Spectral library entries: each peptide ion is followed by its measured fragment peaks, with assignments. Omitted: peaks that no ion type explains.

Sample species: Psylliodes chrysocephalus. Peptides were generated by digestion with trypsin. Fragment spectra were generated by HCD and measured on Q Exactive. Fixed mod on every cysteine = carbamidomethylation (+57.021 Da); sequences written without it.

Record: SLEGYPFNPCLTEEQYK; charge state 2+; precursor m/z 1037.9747
147.113:30 y1
173.128:222 a2
187.072:53 EG internal
201.123:245 b2
217.134:117 PF-CO internal
245.128:128 PF internal
300.156:37 LEG internal
310.176:70 y2
312.154:35 b3-H2O
330.166:84 b3
350.135:40 EGY internal
359.171:333 PFN internal
369.176:104 b4-H2O
387.187:224 b4
421.207:33 y3-NH3
438.236:38 y3
522.255:286 a5
532.241:90 b5-H2O
550.251:90 b5
567.278:79 y4
584.269:58 y9²⁺
641.293:51 y10²⁺
696.316:74 y5
730.309:38 PCLTEE internal
754.839:33 y12-NH3²⁺
763.353:348 y12²⁺
797.365:162 y6
844.884:52 y13²⁺
910.451:68 y7
1070.487:44 y8
1167.535:870 y9
1281.577:211 y10
1428.654:78 y11
1507.681:31 y12-H2O
1508.679:47 b13
1525.701:999 y12
1745.797:43 y14
Match confidence: 0.99

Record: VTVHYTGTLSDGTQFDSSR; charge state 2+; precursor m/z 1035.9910
175.118:117 y1
237.133:111 VH internal
282.180:46 b3-H2O
301.129:246 HY internal
338.179:93 TVH internal
349.183:385 y3
400.195:50 VHY internal
409.255:338 a4
437.250:721 b4
464.206:99 y4
572.321:241 a5
582.299:95 b5-H2O
600.314:517 b5
611.274:44 y5
683.344:49 b6-H2O
701.367:200 b6
841.410:85 b8-H2O
859.428:44 b8
877.395:192 y16-H2O²⁺
886.398:836 y16²⁺
897.402:499 y8
935.928:173 y17²⁺
1012.424:114 y9
1026.983:467 precursor-H2O²⁺
1099.464:358 y10
1174.584:149 b11
1212.548:164 y11
1313.593:146 y12
1370.616:545 y13
1453.630:87 y14-H2O
1471.664:999 y14
1616.698:74 y15-H2O
1634.726:733 y15
1722.766:45 b16
1771.758:96 y16
Match confidence: 0.99

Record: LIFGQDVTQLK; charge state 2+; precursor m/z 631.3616
101.071:59 imm. Q
120.081:336 imm. F
129.102:162 y1-H2O
130.087:76 y1-NH3
147.113:200 y1
173.129:50 VT-CO internal
183.113:43 VT-H2O internal
199.180:999 a2
201.124:78 VT internal
205.097:56 FG internal
227.175:428 b2
260.196:76 y2
333.156:47 FGQ internal
388.255:44 y3
448.183:40 FGQD internal
489.305:172 y4
518.277:60 y9²⁺
588.371:77 y5
703.400:138 y6
755.410:54 b7-H2O
831.460:64 y7
871.446:41 y8-NH3
888.480:308 y8
1018.528:49 y9-NH3
1035.547:504 y9
Match confidence: 0.99

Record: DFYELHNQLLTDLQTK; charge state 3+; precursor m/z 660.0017
136.076:319 imm. Y
147.113:125 y1
235.108:999 a2
248.161:118 y2
263.103:210 b2
489.306:137 y4
604.332:102 y5
655.858:174 y11²⁺
705.379:324 y6
818.463:244 y7
849.939:75 y14-NH3²⁺
858.451:294 y14²⁺
1047.452:132 b8
1173.637:80 y10
Match confidence: 0.99